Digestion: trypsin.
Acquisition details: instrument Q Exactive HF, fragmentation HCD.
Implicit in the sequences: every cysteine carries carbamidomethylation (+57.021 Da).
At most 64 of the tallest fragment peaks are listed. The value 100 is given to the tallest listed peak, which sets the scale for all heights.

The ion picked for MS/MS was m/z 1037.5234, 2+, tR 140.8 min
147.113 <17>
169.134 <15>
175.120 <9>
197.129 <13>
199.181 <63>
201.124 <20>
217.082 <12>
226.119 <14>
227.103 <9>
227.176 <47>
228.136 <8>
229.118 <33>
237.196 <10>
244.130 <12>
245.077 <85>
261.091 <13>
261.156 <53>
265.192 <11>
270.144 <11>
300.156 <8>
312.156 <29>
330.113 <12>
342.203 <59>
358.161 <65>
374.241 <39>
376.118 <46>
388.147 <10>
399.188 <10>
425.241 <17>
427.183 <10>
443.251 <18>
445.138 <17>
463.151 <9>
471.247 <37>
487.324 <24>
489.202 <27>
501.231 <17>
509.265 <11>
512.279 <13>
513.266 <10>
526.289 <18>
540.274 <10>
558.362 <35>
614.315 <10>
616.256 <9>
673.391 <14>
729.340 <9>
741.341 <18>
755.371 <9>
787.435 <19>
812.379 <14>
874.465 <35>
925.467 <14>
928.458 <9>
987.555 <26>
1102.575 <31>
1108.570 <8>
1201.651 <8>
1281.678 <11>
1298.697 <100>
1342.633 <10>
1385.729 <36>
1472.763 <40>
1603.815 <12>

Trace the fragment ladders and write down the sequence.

Charge 2+ and m/z 1037.5234 put the neutral mass of the precursor at 2073.032 Da.

Beginning at water plus a proton (19.018), read the y ions from the C-terminus:
y1 147.113: +128.095 = K
y2 261.156: +114.043 = N
y3 374.241: +113.085 = L/I
y4 487.324: +113.083 = L/I
y5 558.362: +71.038 = A
y6 673.391: +115.029 = D
y7 787.435: +114.044 = N
y8 874.465: +87.030 = S
y9 987.555: +113.090 = L/I
y10 1102.575: +115.020 = D
y11 1201.651: +99.076 = V
y12 1298.697: +97.046 = P
y13 1385.729: +87.032 = S
y14 1472.763: +87.034 = S
y15 1603.815: +131.052 = M
What remains between the final y ion and the whole peptide (MH+)? 470.22 = an unresolved gap

With a proton (1.007) as the starting point, the b ladder from the N-terminus reads:
b2 227.176: +226.169 = a mass that would fit L/I + L/I
b3 342.203: +115.027 = D
b4 471.247: +129.044 = E

These singly charged ions give only part of the sequence: [226.169]DEMSSPVDLSNDALLNK. I and L are not distinguished.

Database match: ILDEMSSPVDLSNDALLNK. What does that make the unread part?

226.169 Da is IL, whose residues add up to 226.168.
The peptide's calculated mass is 2073.030 Da.

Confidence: 99%
Peak assignments: 147.113 is y(1) | 169.134 is int(PV-CO) | 197.129 is int(PV) | 199.181 is a(2) | 201.124 is int(LS) | 217.082 is int(DE-CO) | 227.176 is b(2) | 228.136 is int(LN) | 229.118 is int(LD) | 244.130 is y(2)-NH3 | 245.077 is int(DE) | 261.091 is int(EM) | 261.156 is y(2) | 300.156 is int(DAL) | 312.156 is int(PVD) | 342.203 is b(3) | 358.161 is int(LDE) | 374.241 is y(3) | 376.118 is int(DEM) | 388.147 is int(SNDA) | 399.188 is int(SPVD) | 425.241 is int(PVDL) | 443.251 is a(4) | 463.151 is int(DEMS) | 471.247 is b(4) | 487.324 is y(4) | 489.202 is int(LDEM) | 558.362 is y(5) | 673.391 is y(6) | 787.435 is y(7) | 874.465 is y(8) | 987.555 is y(9) | 1102.575 is y(10) | 1201.651 is y(11) | 1281.678 is y(12)-NH3 | 1298.697 is y(12) | 1385.729 is y(13) | 1472.763 is y(14) | 1603.815 is y(15)